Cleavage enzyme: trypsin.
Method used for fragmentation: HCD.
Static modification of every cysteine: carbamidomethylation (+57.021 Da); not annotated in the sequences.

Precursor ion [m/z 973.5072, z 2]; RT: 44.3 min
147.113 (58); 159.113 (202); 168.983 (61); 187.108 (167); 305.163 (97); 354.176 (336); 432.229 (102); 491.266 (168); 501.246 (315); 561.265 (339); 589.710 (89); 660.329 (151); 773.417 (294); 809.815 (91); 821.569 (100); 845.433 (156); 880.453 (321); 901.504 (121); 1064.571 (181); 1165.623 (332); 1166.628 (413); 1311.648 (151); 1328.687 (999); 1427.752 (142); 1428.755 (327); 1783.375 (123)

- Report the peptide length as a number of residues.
  The peptide is 18 residues long.

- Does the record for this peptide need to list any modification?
  No, none to report.

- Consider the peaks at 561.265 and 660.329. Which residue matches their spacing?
  The spacing comes out at 99.064. That corresponds to valine (V), residue mass 99.068.

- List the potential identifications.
  #1 SVAGGFVYTYKLVNNGEK	99%

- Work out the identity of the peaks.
  147.113 → y1
561.265 → y5
660.329 → y6
773.417 → y7
901.504 → y8
1064.571 → y9
1165.623 → y10
1328.687 → y11
1427.752 → y12
880.453 → y16 2+
187.108 → b2
1311.648 → y11-NH3
354.176 → b5-H2O
501.246 → b6-H2O
159.113 → a2
1166.628 → y10 M+1